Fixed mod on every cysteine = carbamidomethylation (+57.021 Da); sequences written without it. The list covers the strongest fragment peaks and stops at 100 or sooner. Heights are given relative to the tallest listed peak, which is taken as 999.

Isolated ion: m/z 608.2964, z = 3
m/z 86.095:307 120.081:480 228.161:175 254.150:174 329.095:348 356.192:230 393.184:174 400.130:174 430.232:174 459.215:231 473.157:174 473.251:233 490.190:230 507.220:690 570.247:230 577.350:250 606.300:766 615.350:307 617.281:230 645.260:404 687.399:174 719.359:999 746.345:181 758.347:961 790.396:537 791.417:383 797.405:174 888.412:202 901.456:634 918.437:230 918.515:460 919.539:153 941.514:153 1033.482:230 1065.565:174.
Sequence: ECGALGGLFQAIVNDMK (90%)
Modifications: only the fixed ones
Share of listed intensity explained: 46%
Cleavages seen: 6 of 16
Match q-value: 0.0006
Taxon: Homo sapiens
Fragment ions:
  393.184 y3
  507.220 y4
  606.300 y5
  645.260 b7
  758.347 b8
  1033.482 b10
  490.190 y4-NH3
  901.456 y8-NH3
  329.095 b3-H2O
  400.130 b4-H2O
  86.095 imm. L/I
  120.081 imm. F

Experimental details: Sample origin: Homo sapiens. The protease here was trypsin. Instrument for these spectra: TripleTOF 5600.